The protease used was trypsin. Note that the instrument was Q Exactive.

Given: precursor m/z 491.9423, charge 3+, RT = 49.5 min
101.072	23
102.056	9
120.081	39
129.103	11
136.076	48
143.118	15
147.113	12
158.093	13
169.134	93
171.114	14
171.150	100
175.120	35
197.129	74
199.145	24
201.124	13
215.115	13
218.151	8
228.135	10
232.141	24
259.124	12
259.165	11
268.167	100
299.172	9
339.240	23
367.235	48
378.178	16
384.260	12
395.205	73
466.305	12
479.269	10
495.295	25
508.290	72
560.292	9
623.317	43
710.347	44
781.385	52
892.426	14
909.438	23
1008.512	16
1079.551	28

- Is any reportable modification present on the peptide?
  No, nothing to report.

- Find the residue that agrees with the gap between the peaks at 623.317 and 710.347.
  The step is 87.030; serine (S) has residue mass 87.032 and matches it.

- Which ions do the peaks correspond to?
  * 268.167 = PVA internal
* 171.150 = a2
* 169.134 = VP-CO internal
* 197.129 = VP internal
* 395.205 = y3
* 508.290 = y4
* 781.385 = y7
* 136.076 = immonium Y
* 367.235 = VPVA internal
* 710.347 = y6
* 623.317 = y5
* 175.120 = y1
* 1079.551 = y10
* 495.295 = PVAVQ internal
* 199.145 = b2
* 232.141 = y2
* 909.438 = y8
* 101.072 = immonium Q
* 378.178 = y3-NH3
* 1008.512 = y9
* 143.118 = VA-CO internal
* 171.114 = VA internal
* 892.426 = y8-NH3
* 158.093 = y1-NH3
* 215.115 = y2-NH3
* 466.305 = b5
* 228.135 = VQ internal
* 299.172 = AVQ internal

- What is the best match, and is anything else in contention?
  - VVPVAVQASDIYGR [99%]

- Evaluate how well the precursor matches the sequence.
  Error in ppm: +4.3 (calculated m/z 491.9402).